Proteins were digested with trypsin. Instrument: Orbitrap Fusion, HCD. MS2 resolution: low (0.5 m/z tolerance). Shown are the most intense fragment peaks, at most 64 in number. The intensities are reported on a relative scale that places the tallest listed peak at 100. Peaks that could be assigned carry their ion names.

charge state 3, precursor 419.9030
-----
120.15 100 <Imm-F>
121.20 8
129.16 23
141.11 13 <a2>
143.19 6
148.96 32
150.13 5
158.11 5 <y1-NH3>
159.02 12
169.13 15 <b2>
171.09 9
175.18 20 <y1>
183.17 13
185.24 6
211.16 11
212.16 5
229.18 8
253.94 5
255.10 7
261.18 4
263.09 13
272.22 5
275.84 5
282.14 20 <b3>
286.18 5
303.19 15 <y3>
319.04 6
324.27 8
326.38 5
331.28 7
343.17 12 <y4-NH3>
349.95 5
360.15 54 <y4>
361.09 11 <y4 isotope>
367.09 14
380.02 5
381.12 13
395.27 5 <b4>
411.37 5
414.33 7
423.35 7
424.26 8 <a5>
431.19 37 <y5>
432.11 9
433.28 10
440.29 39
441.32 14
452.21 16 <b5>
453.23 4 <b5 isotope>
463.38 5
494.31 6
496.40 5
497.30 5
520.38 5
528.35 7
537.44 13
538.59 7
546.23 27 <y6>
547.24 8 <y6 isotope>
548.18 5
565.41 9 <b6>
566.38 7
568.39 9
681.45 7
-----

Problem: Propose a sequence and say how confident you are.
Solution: APIIGIFDAGGAR - 99%

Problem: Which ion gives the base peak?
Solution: m/z 120.15 is Imm-F: the immonium ion of phenylalanine.

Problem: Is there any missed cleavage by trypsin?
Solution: None present.

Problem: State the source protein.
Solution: Propionyl-CoA carboxylase beta chain (pccB, A0A2N9AH25), residues 120 to 132 (shared; other genes: 1).